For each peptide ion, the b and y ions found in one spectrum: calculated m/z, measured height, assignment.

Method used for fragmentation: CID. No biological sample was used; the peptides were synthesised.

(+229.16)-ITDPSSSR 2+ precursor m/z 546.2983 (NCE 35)
343.2543  0.040 (b1)
444.3019  0.020 (b2)
533.2678  1.000 (y5)
559.3289  0.960 (b3)
743.4137  0.010 (b5)
749.3424  0.020 (y7)
917.4777  0.010 (b7)

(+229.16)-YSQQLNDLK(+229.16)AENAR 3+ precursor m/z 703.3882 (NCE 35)
360.1990  0.100 (y3)
393.2336  0.050 (b1)
459.2719  0.020 (y6²⁺)
480.2656  0.030 (b2)
489.2416  0.020 (y4)
515.8140  1.000 (y7²⁺)
560.2787  0.060 (y5)
573.3275  0.040 (y8²⁺)
608.3242  0.050 (b3)
630.3489  0.040 (y9²⁺)
686.8909  0.040 (y10²⁺)
736.3827  0.090 (b4)
750.9202  0.030 (y11²⁺)
774.9429  0.110 (b9²⁺)
810.4615  0.040 (b10²⁺)
814.9495  0.020 (y12²⁺)
849.4668  0.060 (b5)
858.4655  0.110 (y13²⁺)
874.9828  0.170 (b11²⁺)
917.5366  0.030 (y6)
932.0043  0.110 (b12²⁺)
963.5097  0.020 (b6)
967.5228  0.260 (b13²⁺)
1030.6206  0.030 (y7)
1078.5366  0.340 (b7)
1145.6476  0.010 (y8)
1191.6207  0.010 (b8)
1259.6906  0.020 (y9)

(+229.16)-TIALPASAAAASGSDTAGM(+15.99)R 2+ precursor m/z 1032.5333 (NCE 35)
331.2179  0.091 (b1)
444.3019  0.273 (b2)
515.3391  0.758 (b3)
551.2606  0.121 (y5)
628.4232  1.000 (b4)
796.5130  0.091 (b6)
810.3411  0.030 (y8)
883.5450  0.061 (b7)
897.3730  0.061 (y9)
954.5822  0.091 (b8)
968.4102  0.091 (y10)
1039.4473  0.061 (y11)
1096.6564  0.121 (b10)
1110.4844  0.061 (y12)
1167.6935  0.121 (b11)
1181.5215  0.061 (y13)
1254.7255  0.061 (b12)
1268.5536  0.061 (y14)
1436.6434  0.849 (y16)
1513.8059  0.242 (b15)
1549.7275  0.091 (y17)
1620.7646  0.091 (y18)
1733.8486  0.030 (y19)